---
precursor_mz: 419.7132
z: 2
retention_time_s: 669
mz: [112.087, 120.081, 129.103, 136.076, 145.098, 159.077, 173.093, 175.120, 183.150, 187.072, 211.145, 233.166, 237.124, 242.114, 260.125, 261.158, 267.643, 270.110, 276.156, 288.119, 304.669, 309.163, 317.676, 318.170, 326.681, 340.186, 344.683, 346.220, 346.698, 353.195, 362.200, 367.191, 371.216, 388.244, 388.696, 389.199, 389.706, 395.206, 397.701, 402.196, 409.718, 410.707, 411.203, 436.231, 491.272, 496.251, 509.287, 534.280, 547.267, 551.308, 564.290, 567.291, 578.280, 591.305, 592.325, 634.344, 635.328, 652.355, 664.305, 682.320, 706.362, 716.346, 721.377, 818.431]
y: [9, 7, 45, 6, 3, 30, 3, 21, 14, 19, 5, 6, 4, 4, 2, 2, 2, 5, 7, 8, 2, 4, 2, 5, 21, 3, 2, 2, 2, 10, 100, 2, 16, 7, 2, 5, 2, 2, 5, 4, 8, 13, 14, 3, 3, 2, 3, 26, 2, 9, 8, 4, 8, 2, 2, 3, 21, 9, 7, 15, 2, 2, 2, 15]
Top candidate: DATYGRR, probability 0.98
Theoretical neutral mass: 837.4093 Da; Mass error: +3.0 ppm; Intensity explained: 65%; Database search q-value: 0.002; Termini: one end was not made by the enzyme; Stretches of unproven order: G5-R6
Annotated peaks: y1 at 175.120; y3 at 388.244; y4 at 551.308; y4^2+ at 276.156; y5 at 652.355; y5^2+ at 326.681; y6^2+ at 362.200; b2 at 187.072; b3 at 288.119; b6 at 664.305; y3-NH3 at 371.216; y4-NH3 at 534.280; y4-NH3^2+ at 267.643; y5-H2O at 634.344; y5-NH3 at 635.328; y5-H2O^2+ at 317.676; y5-NH3^2+ at 318.170; y6-NH3 at 706.362; y6-H2O^2+ at 353.195; b3-H2O at 270.110; a2 at 159.077; a3 at 260.125; parent-H2O^2+ at 410.707; parent-NH3^2+ at 411.203; AT-CO internal at 145.098; AT internal at 173.093; R-NH3 immonium at 112.087; Y immonium at 136.076

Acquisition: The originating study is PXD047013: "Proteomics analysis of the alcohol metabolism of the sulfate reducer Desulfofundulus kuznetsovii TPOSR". The sample was taken from Desulfofundulus sp. TPOSR. Conditions of this sample: strain: TPOSR (DSM 110707); genome: GCF_011393055.1; material: cells; treatment: lactate (20 mM) as electron donor; time: mid-exponential phase. The proteins had been digested by trypsin. Spectra from Orbitrap Exploris 480, fragmentation method HCD.